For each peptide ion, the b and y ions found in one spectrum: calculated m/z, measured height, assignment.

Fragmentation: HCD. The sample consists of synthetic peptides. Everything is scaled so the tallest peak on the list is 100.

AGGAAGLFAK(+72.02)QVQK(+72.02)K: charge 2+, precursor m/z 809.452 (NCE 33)
picco 129.066 int. 6 b2,
picco 147.113 int. 15 y1,
picco 186.087 int. 41 b3,
picco 257.124 int. 45 b4,
picco 328.162 int. 14 b5,
picco 347.229 int. 38 y2,
picco 385.183 int. 24 b6,
picco 475.287 int. 27 y3,
picco 487.287 int. 2 y7^2,
picco 498.267 int. 15 b7,
picco 560.822 int. 4 y8^2,
picco 574.356 int. 33 y4,
picco 645.336 int. 6 b8,
picco 702.414 int. 28 y5,
picco 716.373 int. 3 b9,
picco 902.531 int. 49 y6,
picco 916.489 int. 4 b10,
picco 973.568 int. 62 y7,
picco 1044.547 int. 3 b11,
picco 1120.636 int. 100 y8,
picco 1233.720 int. 21 y9,
picco 1290.742 int. 56 y10,
picco 1361.779 int. 16 y11

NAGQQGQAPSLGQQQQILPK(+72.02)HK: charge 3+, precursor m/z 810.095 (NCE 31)
picco 147.113 int. 23 y1,
picco 186.087 int. 60 b2,
picco 243.109 int. 8 b3,
picco 284.172 int. 30 y2,
picco 291.174 int. 9 y4^2,
picco 371.167 int. 19 b4,
picco 404.258 int. 6 y6^2,
picco 468.287 int. 1 y7^2,
picco 484.288 int. 18 y3,
picco 499.226 int. 3 b5,
picco 556.247 int. 7 b6,
picco 581.341 int. 100 y4,
picco 660.375 int. 3 y10^2,
picco 688.886 int. 9 y11^2,
picco 694.425 int. 41 y5,
picco 755.343 int. 13 b8,
picco 788.944 int. 9 y13^2,
picco 807.509 int. 37 y6,
picco 837.470 int. 34 y14^2,
picco 852.396 int. 2 b9,
picco 872.989 int. 35 y15^2,
picco 935.567 int. 12 y7,
picco 965.529 int. 15 y17^2,
picco 1063.626 int. 5 y8,
picco 1093.587 int. 8 y19^2,
picco 1122.098 int. 11 y20^2,
picco 1141.585 int. 1 b21^2,
picco 1376.765 int. 9 y11,
picco 1489.849 int. 1 y12,
picco 1673.933 int. 3 y14

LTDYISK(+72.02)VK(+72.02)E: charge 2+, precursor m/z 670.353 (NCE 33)
picco 148.060 int. 19 y1,
picco 215.139 int. 21 b2,
picco 330.166 int. 32 b3,
picco 348.177 int. 100 y2,
picco 447.245 int. 15 y3,
picco 493.229 int. 22 b4,
picco 606.313 int. 11 b5,
picco 647.361 int. 4 y4,
picco 693.345 int. 4 b6,
picco 734.393 int. 4 y5,
picco 847.477 int. 2 y6,
picco 893.461 int. 8 b7,
picco 992.530 int. 5 b8

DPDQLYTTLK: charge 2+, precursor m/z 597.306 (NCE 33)
picco 147.113 int. 100 y1,
picco 213.087 int. 44 b2,
picco 260.197 int. 48 y2,
picco 328.114 int. 14 b3,
picco 361.245 int. 11 y3,
picco 456.173 int. 10 b4,
picco 462.292 int. 15 y4,
picco 625.356 int. 17 y5,
picco 738.440 int. 15 y6

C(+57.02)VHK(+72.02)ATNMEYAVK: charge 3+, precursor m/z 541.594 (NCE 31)
picco 147.113 int. 99 y1,
picco 159.113 int. 7 y3^2,
picco 246.181 int. 55 y2,
picco 260.106 int. 10 b2,
picco 305.166 int. 13 y5^2,
picco 317.218 int. 56 y3,
picco 334.663 int. 2 b5^2,
picco 370.686 int. 8 y6^2,
picco 442.208 int. 5 b7^2,
picco 478.231 int. 66 y8^2,
picco 480.282 int. 95 y4,
picco 609.324 int. 100 y5,
picco 653.781 int. 4 b10^2,
picco 740.365 int. 56 y6,
picco 769.366 int. 85 b6,
picco 854.408 int. 36 y7,
picco 883.409 int. 1 b7,
picco 955.455 int. 22 y8,
picco 1226.609 int. 3 y10

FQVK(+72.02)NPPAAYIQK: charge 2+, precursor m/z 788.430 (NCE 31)
picco 147.113 int. 8 y1,
picco 275.171 int. 8 y2,
picco 276.134 int. 81 b2,
picco 375.203 int. 27 b3,
picco 388.255 int. 7 y3,
picco 393.711 int. 1 b6^2,
picco 442.237 int. 1 b7^2,
picco 444.253 int. 3 y8^2,
picco 477.756 int. 1 b8^2,
picco 551.319 int. 10 y4,
picco 575.319 int. 6 b4,
picco 601.332 int. 1 y10^2,
picco 622.356 int. 5 y5,
picco 650.867 int. 1 y11^2,
picco 651.348 int. 1 b11^2,
picco 689.362 int. 4 b5,
picco 693.393 int. 1 y6,
picco 715.377 int. 1 b12^2,
picco 786.414 int. 3 b6,
picco 790.446 int. 13 y7,
picco 887.499 int. 100 y8,
picco 954.504 int. 1 b8,
picco 1001.541 int. 24 y9,
picco 1025.542 int. 1 b9,
picco 1188.605 int. 1 b10,
picco 1201.658 int. 13 y10,
picco 1300.726 int. 10 y11,
picco 1429.747 int. 1 b12

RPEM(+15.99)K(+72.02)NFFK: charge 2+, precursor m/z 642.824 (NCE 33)
picco 147.113 int. 100 y1,
picco 254.161 int. 20 b2,
picco 294.181 int. 64 y2,
picco 365.681 int. 14 b5^2,
picco 383.204 int. 18 b3,
picco 422.703 int. 40 b6^2,
picco 441.250 int. 20 y3,
picco 496.237 int. 32 b7^2,
picco 530.239 int. 13 b4,
picco 730.355 int. 21 b5,
picco 844.398 int. 59 b6,
picco 991.467 int. 70 b7,
picco 1138.535 int. 24 b8

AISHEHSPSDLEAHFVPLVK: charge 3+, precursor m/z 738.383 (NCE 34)
picco 147.113 int. 73 y1,
picco 185.128 int. 14 b2,
picco 246.181 int. 42 y2,
picco 272.160 int. 5 b3,
picco 359.265 int. 6 y3,
picco 381.680 int. 3 b7^2,
picco 409.219 int. 16 b4,
picco 420.261 int. 33 y7^2,
picco 430.206 int. 2 b8^2,
picco 455.779 int. 10 y8^2,
picco 456.318 int. 100 y4,
picco 473.723 int. 3 b9^2,
picco 520.300 int. 2 y9^2,
picco 531.236 int. 47 b10^2,
picco 538.262 int. 36 b5,
picco 555.386 int. 20 y5,
picco 576.842 int. 12 y10^2,
picco 587.778 int. 13 b11^2,
picco 634.356 int. 2 y11^2,
picco 652.299 int. 23 b12^2,
picco 675.321 int. 26 b6,
picco 687.818 int. 22 b13^2,
picco 702.455 int. 37 y6,
picco 726.398 int. 10 y13^2,
picco 756.347 int. 73 b14^2,
picco 762.353 int. 37 b7,
picco 769.914 int. 11 y14^2,
picco 829.882 int. 60 b15^2,
picco 838.444 int. 13 y15^2,
picco 839.514 int. 25 y7,
picco 879.416 int. 87 b16^2,
picco 902.965 int. 3 y16^2,
picco 910.551 int. 18 y8,
picco 927.942 int. 7 b17^2,
picco 946.438 int. 4 b9,
picco 971.495 int. 5 y17^2,
picco 984.484 int. 20 b18^2,
picco 1015.010 int. 7 y18^2,
picco 1039.594 int. 9 y9,
picco 1061.465 int. 35 b10,
picco 1152.678 int. 3 y10,
picco 1174.549 int. 11 b11,
picco 1267.704 int. 3 y11,
picco 1303.591 int. 26 b12,
picco 1354.737 int. 3 y12,
picco 1374.628 int. 51 b13,
picco 1451.789 int. 17 y13,
picco 1511.687 int. 3 b14,
picco 1538.821 int. 4 y14

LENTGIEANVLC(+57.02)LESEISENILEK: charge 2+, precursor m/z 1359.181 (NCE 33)
picco 147.113 int. 25 y1,
picco 243.134 int. 65 b2,
picco 357.177 int. 24 b3,
picco 389.239 int. 47 y3,
picco 502.324 int. 19 y4,
picco 616.366 int. 37 y5,
picco 628.330 int. 25 b6,
picco 745.409 int. 25 y6,
picco 832.441 int. 100 y7,
picco 942.453 int. 23 b9,
picco 945.525 int. 34 y8,
picco 1074.568 int. 30 y9,
picco 1161.600 int. 59 y10,
picco 1290.642 int. 47 y11,
picco 1403.726 int. 44 y12,
picco 1563.757 int. 50 y13,
picco 1676.841 int. 38 y14